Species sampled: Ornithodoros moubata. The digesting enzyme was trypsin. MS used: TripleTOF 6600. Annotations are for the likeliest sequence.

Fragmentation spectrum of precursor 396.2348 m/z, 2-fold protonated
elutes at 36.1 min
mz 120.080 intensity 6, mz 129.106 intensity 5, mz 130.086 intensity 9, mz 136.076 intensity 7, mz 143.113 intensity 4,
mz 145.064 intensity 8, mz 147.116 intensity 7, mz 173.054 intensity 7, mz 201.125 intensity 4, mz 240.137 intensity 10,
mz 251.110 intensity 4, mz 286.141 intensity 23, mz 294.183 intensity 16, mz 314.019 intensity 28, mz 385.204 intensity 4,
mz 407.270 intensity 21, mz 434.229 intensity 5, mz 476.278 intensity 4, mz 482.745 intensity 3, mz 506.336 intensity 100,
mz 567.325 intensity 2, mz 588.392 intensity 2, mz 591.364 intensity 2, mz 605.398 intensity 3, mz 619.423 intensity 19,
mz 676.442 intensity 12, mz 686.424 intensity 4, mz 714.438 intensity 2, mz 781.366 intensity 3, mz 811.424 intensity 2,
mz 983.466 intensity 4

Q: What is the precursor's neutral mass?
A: Result 790.455 Da; calc: (m/z − 1.00728) × 2.

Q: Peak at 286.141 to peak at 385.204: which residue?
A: A residue mass of 99.068, that of valine (V), matches the observed gap of 99.063.

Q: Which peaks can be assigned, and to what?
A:
m/z 294.183: y2 +FK
m/z 407.270: y3 +L
m/z 506.336: y4 +V
m/z 619.423: y5 +I
m/z 676.442: y6 +G
m/z 173.054: b2 +DG
m/z 286.141: b3 +I
m/z 385.204: b4 +V
m/z 130.086: y1-NH3
m/z 120.080: immonium F

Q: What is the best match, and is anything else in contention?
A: DGIVLFK
Probability correct: 99%

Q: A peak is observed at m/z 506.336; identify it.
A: The ion observed at m/z 506.336 is y4. It represents the last 4 residues (VLFK), charge 1+.